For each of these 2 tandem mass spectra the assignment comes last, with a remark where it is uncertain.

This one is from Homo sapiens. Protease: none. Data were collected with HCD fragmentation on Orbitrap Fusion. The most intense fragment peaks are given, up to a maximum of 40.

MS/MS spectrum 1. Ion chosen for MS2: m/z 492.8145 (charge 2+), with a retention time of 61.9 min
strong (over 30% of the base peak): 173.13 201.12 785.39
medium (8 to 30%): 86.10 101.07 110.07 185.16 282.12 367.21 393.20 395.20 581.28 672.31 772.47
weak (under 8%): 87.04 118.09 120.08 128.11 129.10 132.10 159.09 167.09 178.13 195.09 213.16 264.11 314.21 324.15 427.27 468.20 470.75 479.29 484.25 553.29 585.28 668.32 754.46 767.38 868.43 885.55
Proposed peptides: {"VLEQRKVL": "35%", "VLSRLLGNL": "20%", "VLSNARLVL": "5%", "another sequence or form": "40%"}
Assignments under the best match: immonium L/I 86.10, immonium Q 101.07, y1 132.10, a2 185.16, b2 213.16, a3 314.21, b7²⁺ 427.27, b6 754.46, y6 772.47, y7 885.55
Likely interfering peptide: TVLSGHWSV, charge 2, m/z 493.26; its peaks: y1 118.09, b2 201.12, y5 585.28, y6 672.31, y7 785.39, b8 868.43

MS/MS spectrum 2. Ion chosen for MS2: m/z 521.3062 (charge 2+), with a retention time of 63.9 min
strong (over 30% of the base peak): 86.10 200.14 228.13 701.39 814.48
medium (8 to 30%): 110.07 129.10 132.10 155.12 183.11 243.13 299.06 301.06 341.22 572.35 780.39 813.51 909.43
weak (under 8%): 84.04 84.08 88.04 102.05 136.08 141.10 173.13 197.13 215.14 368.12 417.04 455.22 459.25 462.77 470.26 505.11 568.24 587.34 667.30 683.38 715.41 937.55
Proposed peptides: {"NILEGRIQV": "60%", "NLIEVARLN": "40%"}
Assignments under the best match: immonium E-H2O 84.04, immonium L/I 86.10, immonium E 102.05, a2 200.14, int. LE-CO 215.14, b2 228.13, int. LE 243.13, b3 341.22, b8²⁺ 462.77, b4 470.26, y5 572.35, b6 683.38, y6 701.39, y7 814.48